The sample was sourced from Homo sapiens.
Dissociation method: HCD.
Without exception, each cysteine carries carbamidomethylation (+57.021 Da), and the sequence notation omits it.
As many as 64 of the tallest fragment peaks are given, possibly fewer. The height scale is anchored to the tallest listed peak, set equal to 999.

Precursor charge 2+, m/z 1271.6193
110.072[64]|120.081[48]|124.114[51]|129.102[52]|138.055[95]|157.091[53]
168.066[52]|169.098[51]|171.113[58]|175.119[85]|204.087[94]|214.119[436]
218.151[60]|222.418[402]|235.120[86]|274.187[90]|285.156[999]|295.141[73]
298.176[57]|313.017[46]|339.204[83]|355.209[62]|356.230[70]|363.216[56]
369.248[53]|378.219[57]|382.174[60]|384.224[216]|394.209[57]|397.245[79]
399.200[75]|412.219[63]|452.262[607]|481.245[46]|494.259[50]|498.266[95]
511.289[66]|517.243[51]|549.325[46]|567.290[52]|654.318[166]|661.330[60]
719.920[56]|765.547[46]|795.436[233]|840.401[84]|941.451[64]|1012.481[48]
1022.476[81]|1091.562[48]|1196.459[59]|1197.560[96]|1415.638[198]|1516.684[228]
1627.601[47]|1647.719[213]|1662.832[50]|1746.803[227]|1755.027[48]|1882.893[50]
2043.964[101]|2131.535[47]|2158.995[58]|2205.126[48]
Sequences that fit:
1) VNAVNPTVVMTSMGQATWSDPHKA via the M+1 peak: 0.90
Monoisotopic mass: 2540.2152 Da; Bond coverage: 17 of 23; Species: Homo sapiens; Precursor neutral mass: 2541.224 Da (M+1 peak)
Assigned peaks:
mz,ion
110.072,H immonium
171.113,internal AV
214.119,b2
218.151,y2
235.120,internal PH
285.156,b3
298.176,internal PTV
355.209,y3
356.230,a4
363.216,internal PHK
384.224,b4
397.245,internal PTVV
399.200,internal NAVN
412.219,internal VNPT
452.262,y4
481.245,b5-17
498.266,b5
567.290,y5
654.318,y6
795.436,b8
840.401,y7
941.451,y8
1012.481,y9
1197.560,y11
1415.638,y13
1516.684,y14
1647.719,y15
1746.803,y16
2043.964,y19